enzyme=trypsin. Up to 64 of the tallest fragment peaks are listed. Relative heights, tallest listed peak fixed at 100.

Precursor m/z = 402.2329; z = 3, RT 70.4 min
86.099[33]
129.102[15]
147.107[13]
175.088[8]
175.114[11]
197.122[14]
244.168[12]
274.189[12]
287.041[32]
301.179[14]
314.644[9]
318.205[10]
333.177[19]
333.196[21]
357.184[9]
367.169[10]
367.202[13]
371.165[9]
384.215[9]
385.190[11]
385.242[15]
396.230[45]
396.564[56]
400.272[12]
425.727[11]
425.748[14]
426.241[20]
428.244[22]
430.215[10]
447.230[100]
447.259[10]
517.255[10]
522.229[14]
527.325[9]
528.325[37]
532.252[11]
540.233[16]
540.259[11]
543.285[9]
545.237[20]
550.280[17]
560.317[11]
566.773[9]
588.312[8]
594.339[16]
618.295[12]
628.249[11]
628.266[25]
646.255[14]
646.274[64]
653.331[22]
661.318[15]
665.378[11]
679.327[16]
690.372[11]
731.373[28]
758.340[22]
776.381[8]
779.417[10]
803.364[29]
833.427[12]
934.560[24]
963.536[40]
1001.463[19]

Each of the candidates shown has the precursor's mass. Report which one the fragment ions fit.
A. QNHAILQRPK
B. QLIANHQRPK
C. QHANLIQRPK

Option B, QLIANHQRPK. Matched b and y ion counts: 3 for A, 7 for B and 3 for C.

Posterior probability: 0.98
Peak assignments: Imm-L/I = 86.099 | y1-18 = 129.102 | y2 = 244.168 | y5^2 = 333.196 | parent-18^3 = 396.230 | parent-17^3 = 396.564 | y3 = 400.272 | y4 = 528.325 | y5 = 665.378 | y6 = 779.417 | y7-17 = 833.427 | y8 = 963.536